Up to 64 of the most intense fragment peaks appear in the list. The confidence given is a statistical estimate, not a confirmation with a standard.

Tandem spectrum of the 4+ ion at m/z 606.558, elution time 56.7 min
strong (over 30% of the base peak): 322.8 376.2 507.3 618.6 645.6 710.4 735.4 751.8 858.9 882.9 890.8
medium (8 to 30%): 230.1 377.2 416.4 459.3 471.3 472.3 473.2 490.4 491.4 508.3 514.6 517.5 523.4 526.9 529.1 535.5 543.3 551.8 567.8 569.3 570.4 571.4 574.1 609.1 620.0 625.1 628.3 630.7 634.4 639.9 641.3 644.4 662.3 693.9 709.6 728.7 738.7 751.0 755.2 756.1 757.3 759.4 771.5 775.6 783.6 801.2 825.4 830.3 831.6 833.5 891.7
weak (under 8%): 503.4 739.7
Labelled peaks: 645.6 -> b9++, 507.3 -> y2, 376.2 -> y1, 890.8 -> b13++, 322.8 -> y3++, 543.3 -> b3, 508.3 -> y2 isotope, 783.6 -> b11++, 644.4 -> y3, 377.2 -> y1 isotope, 759.4 -> y4, 503.4 -> y6++
Likeliest peptide: [TMT6plex]-LAEQAERFDEM[Oxidation]VDHMK[TMT6plex] 0.99
Mods: a TMT 6/10/11-plex tag on the N-terminus, oxidation on M11 and a TMT 6/10/11-plex tag on K16 | Theoretical neutral mass: 2422.2027 Da | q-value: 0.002 | Species: Pelagomonas calceolata | Neutral mass: 2422.203 Da | Residues the ladder does not order: L1-E3, Q4-D9

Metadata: The sample was obtained from Pelagomonas calceolata. Sample conditions: strain: CCMP1756; material: cells; medium: Aquil synthetic seawater; mixed conditions: iron replete, deplete and resupply at high and low light, day and night, plus pooled reference; fraction: 4. The protease here was trypsin. Note that the data were acquired on LTQ Orbitrap Velos with CID fragmentation. Expect fragment mass errors of up to 0.5 m/z.